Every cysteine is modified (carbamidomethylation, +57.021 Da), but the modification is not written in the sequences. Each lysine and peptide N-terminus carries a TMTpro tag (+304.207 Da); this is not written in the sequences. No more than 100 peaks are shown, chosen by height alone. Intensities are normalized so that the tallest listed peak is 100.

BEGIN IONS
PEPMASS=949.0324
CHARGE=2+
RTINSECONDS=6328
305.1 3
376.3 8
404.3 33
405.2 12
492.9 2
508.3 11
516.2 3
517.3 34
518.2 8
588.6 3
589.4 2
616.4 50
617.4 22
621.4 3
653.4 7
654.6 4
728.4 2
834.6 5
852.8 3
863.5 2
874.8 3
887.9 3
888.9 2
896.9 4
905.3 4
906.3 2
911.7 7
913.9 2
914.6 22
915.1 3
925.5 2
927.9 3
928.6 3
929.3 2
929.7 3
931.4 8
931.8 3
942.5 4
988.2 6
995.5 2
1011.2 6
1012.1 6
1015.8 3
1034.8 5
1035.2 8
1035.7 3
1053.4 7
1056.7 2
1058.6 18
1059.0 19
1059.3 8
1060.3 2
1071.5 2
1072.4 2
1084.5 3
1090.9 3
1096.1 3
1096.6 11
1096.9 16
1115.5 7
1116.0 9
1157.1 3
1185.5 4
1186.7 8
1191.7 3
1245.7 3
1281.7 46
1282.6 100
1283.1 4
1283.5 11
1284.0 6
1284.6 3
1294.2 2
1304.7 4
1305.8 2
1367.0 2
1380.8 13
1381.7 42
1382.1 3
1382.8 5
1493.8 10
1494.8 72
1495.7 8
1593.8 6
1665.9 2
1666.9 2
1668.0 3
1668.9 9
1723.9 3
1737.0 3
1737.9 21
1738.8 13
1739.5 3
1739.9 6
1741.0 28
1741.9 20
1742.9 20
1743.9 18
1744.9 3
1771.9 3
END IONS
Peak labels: 376.3: a1; 404.3: b1; 405.2: b1 iso1; 517.3: b2; 518.2: b2 iso1; 588.6: a3; 616.4: b3; 617.4: b3 iso1; 653.4: y5; 654.6: y5 iso1; 925.5: y7-NH3; 942.5: y7; 1071.5: y8; 1281.7: y10; 1380.8: y11; 1493.8: y12
ID: VIVPLECEFFALR (confidence 99%)
Modifications: only the fixed ones | Calculated mass: 1896.0504 Da | Error: -0.1 ppm | Bond coverage: 6 of 12 | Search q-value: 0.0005 | Neutral mass: 1896.050 Da | Order taken from the database: P4-L5, C7-E8, F9-R13

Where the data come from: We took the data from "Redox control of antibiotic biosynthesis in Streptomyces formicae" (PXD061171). Species: Streptomyces formicae. Recorded for this sample: material: whole-cell biomass; medium: SFM agar; time: 5 days growth. The proteins were cleaved with trypsin. Acquisition: CID on Orbitrap Eclipse. Low-resolution MS/MS; allow 0.5 m/z on fragment masses.